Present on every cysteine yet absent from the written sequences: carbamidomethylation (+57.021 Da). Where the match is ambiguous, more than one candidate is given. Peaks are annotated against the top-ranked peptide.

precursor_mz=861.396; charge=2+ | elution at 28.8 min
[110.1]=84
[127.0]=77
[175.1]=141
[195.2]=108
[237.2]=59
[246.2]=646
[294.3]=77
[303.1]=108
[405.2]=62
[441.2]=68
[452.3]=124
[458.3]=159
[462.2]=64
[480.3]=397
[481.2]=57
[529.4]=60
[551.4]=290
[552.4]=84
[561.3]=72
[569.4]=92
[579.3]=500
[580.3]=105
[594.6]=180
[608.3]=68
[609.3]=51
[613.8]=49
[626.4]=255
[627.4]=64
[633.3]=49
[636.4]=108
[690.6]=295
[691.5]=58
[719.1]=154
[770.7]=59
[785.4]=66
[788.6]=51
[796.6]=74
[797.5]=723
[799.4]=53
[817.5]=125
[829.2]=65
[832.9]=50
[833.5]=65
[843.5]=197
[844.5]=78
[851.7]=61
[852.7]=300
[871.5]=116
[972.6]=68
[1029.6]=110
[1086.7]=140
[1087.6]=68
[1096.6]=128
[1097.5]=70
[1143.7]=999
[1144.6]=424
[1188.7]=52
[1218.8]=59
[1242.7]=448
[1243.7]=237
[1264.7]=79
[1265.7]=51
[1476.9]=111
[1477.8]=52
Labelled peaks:
  175.1 y1
  246.2 y2
  458.3 y4
  529.4 y5
  626.4 y6
  871.5 y9
  972.6 y10
  1029.6 y11
  1086.7 y12
  1143.7 y13
  1242.7 y14
  690.6 y15(2+)
  719.1 y16(2+)
  832.9 y18(2+)
  480.3 b5
  579.3 b6
  636.4 b7
  1096.6 b13
  1264.7 b15
  1476.9 b17
  441.2 y4-NH3
  462.2 b5-H2O
  561.3 b6-H2O
  833.5 b10-H2O
  127.0 a2
  452.3 a5
  551.4 a6
  852.7 precursor-H2O(2+)
  110.1 imm. H
  481.2 b5 isotope
  580.3 b6 isotope
  627.4 y6 isotope
  1087.6 y12 isotope
  1097.5 b13 isotope
  1144.6 y13 isotope
  1243.7 y14 isotope
  1265.7 b15 isotope
  1477.8 b17 isotope
Potential peptides:
- GPMGHVGGGTGGMPAPDAR (prob. 99%)
PTMs: none
Explained intensity: 73%
Protein match: Uncharacterized protein (TGME49_232130, A0A125YLA3)
Residues: 148-166
Protein's organism: Toxoplasma gondii
Neutral mass: 1720.777 Da
Residues the ladder does not order: P2-M3, G11-M13, P16-D17

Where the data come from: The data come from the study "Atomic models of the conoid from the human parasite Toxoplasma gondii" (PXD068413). Origin (species): Toxoplasma gondii. Proteins were digested with trypsin. Instrument for these spectra: Orbitrap Eclipse. Fragment m/z values are accurate only to about 0.5.